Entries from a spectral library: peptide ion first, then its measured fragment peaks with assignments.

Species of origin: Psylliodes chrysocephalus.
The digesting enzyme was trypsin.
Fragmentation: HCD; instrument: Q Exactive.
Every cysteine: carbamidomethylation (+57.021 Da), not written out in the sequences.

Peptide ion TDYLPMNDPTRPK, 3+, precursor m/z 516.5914
120.081,"23"
129.066,"11"
129.102,"21" [y1-H2O]
130.086,"6" [y1-NH3]
136.076,"60" [Imm-Y]
143.118,"6"
145.097,"5"
147.113,"9" [y1]
153.102,"9"
155.082,"13"
171.076,"23"
173.129,"5"
175.119,"10"
185.165,"49"
189.087,"20" [a2]
193.099,"5"
199.180,"6"
201.106,"20"
213.160,"16"
217.082,"34" [b2]
221.129,"100"
223.155,"6"
229.099,"13"
244.165,"8" [y2]
249.125,"14"
249.159,"20"
258.122,"10"
260.196,"7"
268.165,"7"
272.171,"6"
277.154,"5"
279.097,"7"
299.685,"11" [y5++]
343.142,"9" [PMN internal]
380.145,"23" [b3]
420.233,"7"
433.215,"39"
433.891,"17"
434.225,"20"
458.170,"18" [PMND internal]
479.744,"6" [y8++]
501.313,"6" [y4]
519.756,"9" [y9-NH3++]
528.269,"70" [y9++]
546.300,"6"
584.813,"10" [y10++]
598.369,"52" [y5]
601.810,"16"
641.331,"5"
641.826,"7"
642.393,"6"
650.336,"77"
660.339,"7"
713.394,"8" [y6]
754.376,"10"
789.389,"8"
818.426,"18"
819.428,"42"
827.437,"18" [y7]
904.414,"16"
918.488,"7"
958.476,"10" [y8]
1032.499,"3"
1055.526,"15" [y9]
Posterior probability: 99%

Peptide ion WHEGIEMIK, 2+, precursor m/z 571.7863
84.081,"13" [Imm-K-NH3]
86.097,"36" [Imm-L/I]
87.056,"21"
104.053,"11" [Imm-M]
110.072,"26" [Imm-H]
129.066,"11"
129.102,"23" [y1-H2O]
130.086,"25" [y1-NH3]
136.076,"12"
145.061,"9"
147.113,"54" [y1]
159.091,"26" [Imm-W]
166.061,"9"
172.072,"6"
175.119,"28"
186.123,"12"
201.123,"29"
205.064,"8"
214.119,"7"
224.119,"12"
229.118,"21"
237.135,"6"
243.108,"85"
244.091,"7"
260.195,"12" [y2]
271.140,"7"
296.149,"8" [a2]
297.154,"16"
304.161,"7"
307.118,"17"
314.182,"51"
324.145,"55" [b2]
342.177,"44"
351.189,"29"
391.236,"9" [y3]
396.225,"13"
400.723,"16"
424.217,"8"
450.259,"7"
451.229,"23"
453.189,"8" [b3]
478.746,"64" [y8++]
507.274,"9"
535.788,"14"
541.273,"7"
554.274,"7"
562.792,"13"
563.274,"64" [precursor-NH3++]
564.314,"34"
578.304,"8"
669.365,"11"
690.386,"16" [y6]
701.372,"100"
735.309,"8"
752.333,"10" [b6]
800.442,"68"
810.417,"9"
814.388,"11"
819.427,"35" [y7]
825.414,"8"
866.354,"9"
883.371,"10" [b7]
899.507,"11"
956.486,"8" [y8]
Posterior probability: 99%

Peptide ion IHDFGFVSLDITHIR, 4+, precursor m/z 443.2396
129.102,"5"
136.076,"6"
143.118,"5"
147.113,"6"
159.113,"6" [VS-CO internal]
166.061,"6"
171.113,"4"
173.129,"100" [SL-CO internal]
175.119,"18" [y1]
177.102,"2"
183.113,"5" [SL-H2O internal]
185.165,"4"
187.108,"8" [VS internal]
201.123,"46" [SL internal]
213.135,"4" [y3++]
219.149,"4"
223.155,"4" [a2]
229.119,"10" [LD internal]
234.125,"8"
235.106,"8"
239.114,"2" [TH internal]
251.150,"20" [b2]
253.093,"16" [HD internal]
263.659,"9" [y4++]
288.203,"13" [y2]
294.153,"5"
316.150,"34" [SLD internal]
320.123,"2" [DFG internal]
320.202,"7" [y5++]
320.699,"2"
345.173,"11"
352.199,"4" [ITH internal]
365.703,"4"
366.176,"13" [b3]
377.714,"31" [y6++]
400.160,"2" [HDF internal]
401.237,"2"
425.262,"23" [y3]
434.255,"26" [y7++]
457.181,"7" [HDFG internal]
468.224,"5"
468.766,"4" [y8-H2O++]
477.772,"46" [y8++]
482.761,"2"
485.177,"9"
485.250,"2" [a4]
513.241,"2" [b4]
526.220,"2"
526.310,"60" [y4]
542.274,"8" [a5]
543.296,"5"
570.268,"35" [b5]
576.256,"5"
604.253,"10"
639.396,"29" [y5]
674.395,"5"
689.341,"17" [a6]
707.807,"2"
717.335,"54" [b6]
737.395,"5" [y6-NH3]
743.828,"4"
754.421,"81" [y6]
867.501,"7" [y7]
954.540,"9" [y8]
Posterior probability: 99%

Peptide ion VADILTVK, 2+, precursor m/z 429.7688
70.066,"5"
72.081,"100" [Imm-V]
84.045,"2"
84.081,"3" [Imm-K-NH3]
86.097,"38" [Imm-L/I]
87.056,"3"
88.040,"3" [Imm-D]
102.055,"3"
104.053,"2"
110.071,"2"
120.081,"8"
129.103,"6" [y1-H2O]
130.086,"4" [y1-NH3]
133.043,"2"
136.076,"4"
143.118,"52" [a2]
147.113,"8" [y1]
157.133,"2"
159.112,"1"
171.113,"27" [b2]
173.128,"4" [TV-CO internal]
174.087,"2"
175.119,"5"
183.113,"2" [TV-H2O internal]
183.149,"1"
185.165,"7"
197.129,"2" [LT-H2O internal]
199.180,"3"
200.139,"9"
201.123,"15" [TV internal]
202.082,"2"
204.134,"4"
213.160,"2"
215.138,"3" [LT internal]
216.080,"3"
217.137,"3"
228.134,"3"
229.118,"7" [DI internal]
246.181,"5" [y2]
286.139,"7" [b3]
288.203,"3"
296.197,"2"
298.176,"2"
300.155,"2" [ADI internal]
317.219,"1"
338.182,"1"
342.202,"2" [DIL internal]
347.229,"9" [y3]
413.240,"1" [ADIL internal]
425.239,"6"
443.251,"2" [DILT internal]
460.313,"6" [y4]
496.277,"1"
498.302,"3"
514.283,"1"
518.289,"2"
524.308,"3"
567.296,"1"
573.397,"5" [y5]
595.344,"2" [b6-H2O]
630.358,"2"
648.349,"4"
688.424,"13" [y6]
759.462,"9" [y7]
Posterior probability: 99%